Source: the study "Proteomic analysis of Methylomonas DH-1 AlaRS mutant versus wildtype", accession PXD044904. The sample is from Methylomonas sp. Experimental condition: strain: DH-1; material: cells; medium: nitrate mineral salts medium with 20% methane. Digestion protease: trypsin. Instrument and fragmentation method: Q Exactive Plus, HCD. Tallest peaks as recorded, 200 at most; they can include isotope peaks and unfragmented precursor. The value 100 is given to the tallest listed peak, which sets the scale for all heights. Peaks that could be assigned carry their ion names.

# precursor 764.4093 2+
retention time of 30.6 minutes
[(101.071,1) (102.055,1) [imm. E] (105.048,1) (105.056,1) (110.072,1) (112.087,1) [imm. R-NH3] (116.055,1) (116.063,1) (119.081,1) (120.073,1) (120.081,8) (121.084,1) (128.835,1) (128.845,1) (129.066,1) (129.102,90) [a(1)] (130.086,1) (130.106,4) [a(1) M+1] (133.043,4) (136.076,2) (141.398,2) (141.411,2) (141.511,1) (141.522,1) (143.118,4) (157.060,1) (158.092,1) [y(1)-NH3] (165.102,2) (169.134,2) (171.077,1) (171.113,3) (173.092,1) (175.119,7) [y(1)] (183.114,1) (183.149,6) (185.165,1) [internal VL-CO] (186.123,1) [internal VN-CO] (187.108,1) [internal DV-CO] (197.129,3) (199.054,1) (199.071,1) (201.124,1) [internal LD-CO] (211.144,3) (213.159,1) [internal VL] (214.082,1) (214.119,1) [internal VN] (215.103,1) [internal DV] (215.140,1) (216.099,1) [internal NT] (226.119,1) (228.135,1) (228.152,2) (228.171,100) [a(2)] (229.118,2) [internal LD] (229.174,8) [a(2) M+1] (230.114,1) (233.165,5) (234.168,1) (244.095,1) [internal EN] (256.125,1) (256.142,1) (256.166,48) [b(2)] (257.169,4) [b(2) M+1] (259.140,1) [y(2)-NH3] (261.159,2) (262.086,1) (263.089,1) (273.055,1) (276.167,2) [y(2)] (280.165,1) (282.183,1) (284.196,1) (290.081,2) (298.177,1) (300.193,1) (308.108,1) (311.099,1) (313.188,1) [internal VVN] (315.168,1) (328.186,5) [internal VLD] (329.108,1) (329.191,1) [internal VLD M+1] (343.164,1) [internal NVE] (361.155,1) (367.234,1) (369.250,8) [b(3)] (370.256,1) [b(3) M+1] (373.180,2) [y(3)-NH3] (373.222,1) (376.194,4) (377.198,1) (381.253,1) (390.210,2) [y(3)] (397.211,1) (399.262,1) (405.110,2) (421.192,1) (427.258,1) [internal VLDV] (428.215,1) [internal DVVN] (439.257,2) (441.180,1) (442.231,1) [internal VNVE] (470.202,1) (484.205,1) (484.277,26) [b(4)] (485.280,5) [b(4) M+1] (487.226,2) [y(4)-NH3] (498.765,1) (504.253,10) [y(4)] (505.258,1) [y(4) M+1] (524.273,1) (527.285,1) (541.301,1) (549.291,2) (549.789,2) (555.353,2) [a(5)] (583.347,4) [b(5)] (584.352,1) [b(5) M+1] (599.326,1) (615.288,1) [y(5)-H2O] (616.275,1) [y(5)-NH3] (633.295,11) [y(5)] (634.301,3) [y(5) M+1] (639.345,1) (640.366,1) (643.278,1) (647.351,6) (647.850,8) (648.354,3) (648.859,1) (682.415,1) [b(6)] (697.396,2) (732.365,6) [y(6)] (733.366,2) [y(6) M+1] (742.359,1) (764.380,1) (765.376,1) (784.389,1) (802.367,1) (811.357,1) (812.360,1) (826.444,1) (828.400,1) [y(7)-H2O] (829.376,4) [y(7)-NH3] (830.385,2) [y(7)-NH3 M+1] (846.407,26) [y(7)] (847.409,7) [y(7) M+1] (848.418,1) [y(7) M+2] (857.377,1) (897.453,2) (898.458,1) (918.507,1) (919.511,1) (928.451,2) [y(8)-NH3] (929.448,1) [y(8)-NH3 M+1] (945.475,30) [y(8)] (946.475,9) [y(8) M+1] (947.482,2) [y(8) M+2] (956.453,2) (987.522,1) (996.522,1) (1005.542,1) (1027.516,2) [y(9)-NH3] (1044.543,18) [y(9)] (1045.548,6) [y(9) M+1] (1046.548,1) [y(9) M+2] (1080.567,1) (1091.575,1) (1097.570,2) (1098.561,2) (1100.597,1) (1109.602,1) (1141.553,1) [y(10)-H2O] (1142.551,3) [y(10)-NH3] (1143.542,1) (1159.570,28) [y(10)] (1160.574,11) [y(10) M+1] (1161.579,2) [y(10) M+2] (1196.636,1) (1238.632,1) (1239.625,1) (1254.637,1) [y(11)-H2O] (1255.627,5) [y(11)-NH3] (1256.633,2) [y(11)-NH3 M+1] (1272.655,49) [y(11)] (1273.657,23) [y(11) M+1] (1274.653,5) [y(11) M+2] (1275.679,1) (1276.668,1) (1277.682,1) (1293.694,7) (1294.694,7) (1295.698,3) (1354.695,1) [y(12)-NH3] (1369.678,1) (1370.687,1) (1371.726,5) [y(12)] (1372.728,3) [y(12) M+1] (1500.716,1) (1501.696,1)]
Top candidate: [+57.0215]-VVLDVVNVENNTR
Conf.: 0.85
Elemental formula: C64H110N20O23
Calculated monoisotopic mass: 1526.8053 Da
Error: -0.8 ppm
Share of listed intensity explained: 77%
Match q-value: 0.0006
Neutral mass: 1526.804 Da
Order not fixed by the main ion series: none